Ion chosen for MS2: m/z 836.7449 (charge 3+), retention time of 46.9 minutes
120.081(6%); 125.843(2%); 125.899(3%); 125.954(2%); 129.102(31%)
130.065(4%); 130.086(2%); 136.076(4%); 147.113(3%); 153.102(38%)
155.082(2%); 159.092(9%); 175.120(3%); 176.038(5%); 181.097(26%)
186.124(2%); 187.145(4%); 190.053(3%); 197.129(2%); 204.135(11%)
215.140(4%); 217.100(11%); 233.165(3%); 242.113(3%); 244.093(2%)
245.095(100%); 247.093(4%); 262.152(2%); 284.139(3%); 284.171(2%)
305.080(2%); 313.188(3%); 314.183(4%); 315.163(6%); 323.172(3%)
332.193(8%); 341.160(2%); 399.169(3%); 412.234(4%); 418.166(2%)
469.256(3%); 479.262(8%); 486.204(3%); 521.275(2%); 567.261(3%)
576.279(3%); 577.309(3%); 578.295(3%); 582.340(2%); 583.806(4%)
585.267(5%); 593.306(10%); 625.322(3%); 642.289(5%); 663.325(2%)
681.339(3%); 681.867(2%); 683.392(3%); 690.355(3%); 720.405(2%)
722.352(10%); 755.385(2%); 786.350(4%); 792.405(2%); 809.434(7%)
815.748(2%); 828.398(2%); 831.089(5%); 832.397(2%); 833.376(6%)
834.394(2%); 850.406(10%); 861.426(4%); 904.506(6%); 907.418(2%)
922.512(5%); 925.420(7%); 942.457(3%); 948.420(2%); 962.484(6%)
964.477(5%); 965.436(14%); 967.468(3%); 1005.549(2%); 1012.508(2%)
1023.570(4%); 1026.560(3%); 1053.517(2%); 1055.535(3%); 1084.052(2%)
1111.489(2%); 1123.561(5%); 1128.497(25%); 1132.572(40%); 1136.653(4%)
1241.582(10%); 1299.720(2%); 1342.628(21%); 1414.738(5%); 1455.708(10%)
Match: PM[Oxidation]PGSVGPWKITIYDQENFQGK (95%); or P[Oxidation]MPGSVGPWKITIYDQENFQGK (5%)
The doubt is over which residue is modified.
Explained intensity: 75%
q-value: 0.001
Marked peaks for the leading candidate: y1 at 147.113, y2 at 204.135, y3 at 332.193, y4 at 479.262, y5 at 593.306, y6 at 722.352, y7 at 850.406, y8 at 965.436, y9 at 1128.497, y10 at 1241.582, y11 at 1342.628, y12 at 1455.708, y13^2+ at 792.405, y16^2+ at 962.484, y18^2+ at 1055.535, y19^2+ at 1084.052, y20^2+ at 1132.572, y20^3+ at 755.385, b2 at 245.095, b4 at 399.169, b5 at 486.204, b6 at 585.267, b7 at 642.289, b9 at 925.420, b10 at 1053.517, b11^2+ at 583.806, y1-18 at 129.102, y1-17 at 130.086, y2-18 at 186.124, y3-18 at 314.183, y3-17 at 315.163, y5-17 at 576.279, y7-18 at 832.397, y7-17 at 833.376, y20-18^2+ at 1123.561, b2-64 at 181.097, b6-64 at 521.275, b6-18 at 567.261, b7-64 at 578.295, b9-64 at 861.426, b9-18 at 907.418, b12-18^2+ at 625.322, b13-18^2+ at 681.867, a2 at 217.100, PG internal at 155.082, IT-28 internal at 187.145, IT-18 internal at 197.129, IT internal at 215.140, PGS internal at 242.113, DQ internal at 244.093, PW internal at 284.139, GPW internal at 341.160, PWK internal at 412.234, GPWK internal at 469.256, immonium F at 120.081, immonium Y at 136.076, immonium W at 159.092

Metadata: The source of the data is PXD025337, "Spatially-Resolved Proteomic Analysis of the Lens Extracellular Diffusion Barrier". The sample was prepared from Bos taurus. Recorded for this sample: material: lens cortex (laser capture microdissected). The enzyme used for digestion was trypsin. Fragment spectra were generated by HCD and measured on Q Exactive Plus.